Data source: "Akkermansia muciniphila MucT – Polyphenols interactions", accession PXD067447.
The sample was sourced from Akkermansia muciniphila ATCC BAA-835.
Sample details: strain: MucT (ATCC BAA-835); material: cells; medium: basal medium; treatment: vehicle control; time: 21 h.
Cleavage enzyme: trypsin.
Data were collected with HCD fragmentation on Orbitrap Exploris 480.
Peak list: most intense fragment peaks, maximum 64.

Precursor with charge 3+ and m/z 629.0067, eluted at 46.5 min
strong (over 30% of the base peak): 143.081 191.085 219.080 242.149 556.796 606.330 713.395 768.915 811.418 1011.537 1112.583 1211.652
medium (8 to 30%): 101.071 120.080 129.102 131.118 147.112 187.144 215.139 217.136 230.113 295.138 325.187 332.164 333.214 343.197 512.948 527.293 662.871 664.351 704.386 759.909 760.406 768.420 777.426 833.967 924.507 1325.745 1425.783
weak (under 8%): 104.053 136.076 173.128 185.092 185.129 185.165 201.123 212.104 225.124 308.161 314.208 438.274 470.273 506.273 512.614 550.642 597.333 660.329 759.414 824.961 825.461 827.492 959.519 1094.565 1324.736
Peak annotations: 101.07 (imm(Q)), 104.05 (imm(M)), 120.08 (imm(F)), 129.10 (y1-H2O), 147.11 (y1), 173.13 (internal VT-CO), 187.14 (internal TI-CO), 191.09 (a2), 201.12 (internal VT), 212.10 (internal QT-H2O), 215.14 (internal TI), 219.08 (b2), 230.11 (internal QT), 242.15 (internal IQ), 314.21 (internal TIV), 325.19 (internal IQT-H2O), 332.16 (b3), 333.21 (y3), 343.20 (internal IQT), 470.27 (y4), 506.27 (y9(2+)), 527.29 (y5), 556.80 (y10(2+)), 606.33 (y11(2+)), 662.87 (y12(2+)), 664.35 (y6), 704.39 (y13-H2O(2+)), 713.40 (y13(2+)), 768.42 (y14-H2O(2+)), 768.92 (y14-NH3(2+)), 777.43 (y14(2+)), 811.42 (y7), 824.96 (y15-H2O(2+)), 825.46 (y15-NH3(2+)), 833.97 (y15(2+)), 924.51 (y8), 1011.54 (y9), 1094.57 (y10-H2O), 1112.58 (y10), 1211.65 (y11), 1324.74 (y12), 1325.75 (y12 13C), 1425.78 (y13)
Rank 1: SMIQTIVTSLFHGHSVK
Confidence: 0.99
Modifications: none
Theoretical neutral mass: 1883.9928 Da
Share of listed intensity explained: 82%
Backbone bonds with an ion: 14 of 16
From protein: Lipocalin family protein (Amuc_1177, B2URB7)
Residues: 2-18
Species: Akkermansia muciniphila